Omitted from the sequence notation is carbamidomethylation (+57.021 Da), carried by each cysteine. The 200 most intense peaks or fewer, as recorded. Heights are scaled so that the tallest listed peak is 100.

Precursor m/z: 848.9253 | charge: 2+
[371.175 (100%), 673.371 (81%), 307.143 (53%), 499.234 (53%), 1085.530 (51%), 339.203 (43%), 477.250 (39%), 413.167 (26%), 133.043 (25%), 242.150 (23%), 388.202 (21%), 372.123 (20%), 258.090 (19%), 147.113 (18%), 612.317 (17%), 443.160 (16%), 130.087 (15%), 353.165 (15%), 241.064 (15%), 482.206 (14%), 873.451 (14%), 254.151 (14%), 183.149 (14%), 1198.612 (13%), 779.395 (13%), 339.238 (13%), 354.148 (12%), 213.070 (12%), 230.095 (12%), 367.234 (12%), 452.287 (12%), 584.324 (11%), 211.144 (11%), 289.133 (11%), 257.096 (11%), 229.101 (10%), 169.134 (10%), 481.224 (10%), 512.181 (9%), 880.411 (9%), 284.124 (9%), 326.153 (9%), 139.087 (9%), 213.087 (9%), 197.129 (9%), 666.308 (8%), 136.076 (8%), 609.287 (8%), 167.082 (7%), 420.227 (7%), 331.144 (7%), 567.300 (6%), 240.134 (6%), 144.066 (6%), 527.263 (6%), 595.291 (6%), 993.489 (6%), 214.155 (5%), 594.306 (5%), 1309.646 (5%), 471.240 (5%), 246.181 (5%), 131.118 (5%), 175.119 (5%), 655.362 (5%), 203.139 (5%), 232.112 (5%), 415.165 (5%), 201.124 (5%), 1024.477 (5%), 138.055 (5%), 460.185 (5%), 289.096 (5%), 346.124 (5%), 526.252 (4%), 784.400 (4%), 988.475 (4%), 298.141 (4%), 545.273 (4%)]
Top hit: CPLQLPDAEPVGICK, almost certain
Precursor mass error: +2.1 ppm | Bond coverage: 11 of 14 | Order not shown by the fragments: C1-P2, A8-E9, P10-V11
Fragment ions: 130.087 [y(1)-NH3]; 133.043 [a(1)]; 147.113 [y(1)]; 169.134 [internal-PV-CO]; 183.149 [internal-PL-CO]; 197.129 [internal-PV]; 211.144 [internal-PL]; 213.087 [internal-PD]; 214.155 [internal-LQ-CO]; 230.095 [a(2)]; 242.150 [internal-LQ]; 254.151 [internal-PVG]; 258.090 [b(2)]; 284.124 [internal-PDA]; 289.133 [y(2)-H2O]; 298.141 [internal-AEP]; 307.143 [y(2)]; 331.144 [internal-GIC]; 339.203 [internal-PLQ]; 353.165 [b(3)-H2O]; 367.234 [internal-PVGI]; 371.175 [b(3)]; 413.167 [internal-PDAE]; 420.227 [y(3)]; 452.287 [internal-PLQL]; 471.240 [a(4)]; 477.250 [y(4)]; 481.224 [b(4)-H2O]; 482.206 [b(4)-NH3]; 499.234 [b(4)]; 527.263 [internal-PVGIC]; 584.324 [a(5)]; 594.306 [b(5)-H2O]; 595.291 [b(5)-NH3]; 609.287 [internal-PDAEPV]; 612.317 [b(5)]; 673.371 [y(6)]; 784.400 [y(7)-H2O]; 873.451 [y(8)]; 988.475 [y(9)]; 1024.477 [b(9)]; 1085.530 [y(10)]; 1198.612 [y(11)]; 1309.646 [y(12)-NH3]

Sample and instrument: The sample originates from Equus caballus. Sample conditions: material: synovial fluid; health: osteochondrosis; extract: ProteoMiner low-abundance protein enrichment, on-bead tryptic digest. Proteins were subjected to digestion with trypsin. Spectra were acquired on Q Exactive.